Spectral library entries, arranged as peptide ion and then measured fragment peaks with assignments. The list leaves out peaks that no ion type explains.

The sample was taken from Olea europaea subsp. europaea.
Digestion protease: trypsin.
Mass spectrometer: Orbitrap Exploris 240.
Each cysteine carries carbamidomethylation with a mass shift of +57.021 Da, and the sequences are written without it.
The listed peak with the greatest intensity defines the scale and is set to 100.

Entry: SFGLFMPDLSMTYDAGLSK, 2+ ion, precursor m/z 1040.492
120.081 50 imm(F)
129.102 19 y1-18
136.076 25 imm(Y)
143.118 12 int. GL-28
147.113 13 y1
171.114 11 int. GL
201.124 12 int. LS
207.112 19 a2
213.087 10 int. PD
234.146 9 y2
235.108 21 b2
292.129 64 b3
318.182 19 int. FGL
377.219 19 a4
387.201 14 b4-18
405.213 22 b4
475.288 19 y5
534.272 17 b5-18
552.284 9 b5
590.308 19 y6
665.320 10 b6-18
753.372 15 y7
854.422 22 y8
985.480 14 y9
1072.496 20 y10
1185.587 16 y11
1300.600 15 y12
1379.648 10 y13-18
1397.662 100 y13
1528.696 23 y14
1675.769 17 y15
Probability correct: 0.99